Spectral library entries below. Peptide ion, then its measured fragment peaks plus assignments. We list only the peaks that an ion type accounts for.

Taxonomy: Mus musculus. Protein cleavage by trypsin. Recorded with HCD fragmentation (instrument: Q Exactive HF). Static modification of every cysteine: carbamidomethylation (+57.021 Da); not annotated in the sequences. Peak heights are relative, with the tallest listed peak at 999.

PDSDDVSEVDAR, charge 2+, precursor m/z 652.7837
175.118 194 y1
185.091 330 a2
213.086 516 b2
246.155 999 y2
300.119 128 b3
361.179 85 y3
397.135 83 b4-H2O
415.141 208 b4
460.247 120 y4
512.159 131 b5-H2O
530.171 335 b5
643.778 104 prec-H2O^2+
676.323 644 y6
775.393 326 y7
890.422 277 y8
1005.444 139 y9
1059.393 68 b10
1092.471 575 y10
1207.498 453 y11
Confidence: 99%